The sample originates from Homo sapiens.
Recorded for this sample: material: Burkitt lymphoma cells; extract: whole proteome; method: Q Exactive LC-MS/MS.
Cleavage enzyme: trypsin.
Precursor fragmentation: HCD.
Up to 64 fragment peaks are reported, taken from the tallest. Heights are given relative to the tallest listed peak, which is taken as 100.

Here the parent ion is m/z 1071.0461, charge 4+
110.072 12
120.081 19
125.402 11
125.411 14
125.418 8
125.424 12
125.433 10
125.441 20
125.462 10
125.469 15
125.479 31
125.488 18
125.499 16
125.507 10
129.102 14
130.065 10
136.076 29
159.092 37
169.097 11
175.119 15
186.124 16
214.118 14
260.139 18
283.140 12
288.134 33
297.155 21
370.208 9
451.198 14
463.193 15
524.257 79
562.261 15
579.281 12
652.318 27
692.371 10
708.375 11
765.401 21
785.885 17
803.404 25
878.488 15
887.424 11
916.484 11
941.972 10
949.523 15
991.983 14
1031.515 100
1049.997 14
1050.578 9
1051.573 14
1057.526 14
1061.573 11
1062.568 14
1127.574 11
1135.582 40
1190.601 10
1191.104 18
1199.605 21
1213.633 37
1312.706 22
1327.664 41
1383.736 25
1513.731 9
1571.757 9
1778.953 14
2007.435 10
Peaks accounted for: imm. H = 110.072; imm. F = 120.081; imm. Y = 136.076; imm. W = 159.092; int PA = 169.097; y1 = 175.119; int VN-CO = 186.124; int VN = 214.118; int PAN = 283.140; int PAQ = 297.155; int GVNV = 370.208; y4 = 524.257; y5 = 652.318; y12(2+) = 692.371; y6 = 765.401; b14(2+) = 785.885; b7 = 803.404; y7 = 878.488; b8 = 916.484; b17(2+) = 941.972; y8 = 949.523; b9 = 1031.515; y9 = 1050.578; y9 isotope = 1051.573; y21(2+) = 1135.582; y22-H2O(2+) = 1190.601; y22-NH3(2+) = 1191.104; b11 = 1199.605; y10 = 1213.633; y11 = 1312.706; b12 = 1327.664; y12 = 1383.736; b13 = 1513.731; y16 = 1778.953
Peptide candidates:
1. RALEAFDLDPAQWGVNVQPYSGSPANLAVYTALLQPHDR isolated at M+1: probable
Modifications: none | Elemental formula: C193H291N53O58 | Calculated monoisotopic mass: 4279.1451 Da | Share of listed intensity explained: 65% | Protein's organism: Homo sapiens